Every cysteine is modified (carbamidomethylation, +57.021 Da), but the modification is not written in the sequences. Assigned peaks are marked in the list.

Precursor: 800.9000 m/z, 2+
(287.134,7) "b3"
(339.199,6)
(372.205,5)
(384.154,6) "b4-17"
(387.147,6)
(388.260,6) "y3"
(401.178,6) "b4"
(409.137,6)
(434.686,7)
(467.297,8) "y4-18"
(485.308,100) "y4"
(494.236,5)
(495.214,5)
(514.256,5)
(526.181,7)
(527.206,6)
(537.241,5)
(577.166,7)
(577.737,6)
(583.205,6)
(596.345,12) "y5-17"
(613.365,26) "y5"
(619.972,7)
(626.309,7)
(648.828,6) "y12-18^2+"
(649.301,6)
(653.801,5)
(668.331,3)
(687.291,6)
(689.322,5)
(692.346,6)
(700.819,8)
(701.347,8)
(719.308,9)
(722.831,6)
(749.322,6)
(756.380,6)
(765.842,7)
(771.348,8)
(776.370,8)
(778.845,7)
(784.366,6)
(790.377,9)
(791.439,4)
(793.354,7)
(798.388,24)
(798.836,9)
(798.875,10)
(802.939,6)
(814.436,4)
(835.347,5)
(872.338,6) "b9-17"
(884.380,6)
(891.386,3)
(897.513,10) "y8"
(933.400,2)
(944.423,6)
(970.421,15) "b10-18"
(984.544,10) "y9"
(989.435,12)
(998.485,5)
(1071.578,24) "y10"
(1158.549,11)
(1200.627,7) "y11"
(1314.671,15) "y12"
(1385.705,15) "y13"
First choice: SQANESSNAVQPLQK
Conf.: 0.99
Modifications: none
Molecular formula: C65H109N21O26
Bond coverage: 9 of 14

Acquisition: Derived from Arabidopsis thaliana. The proteins were cleaved with trypsin. Source instrument: maXis.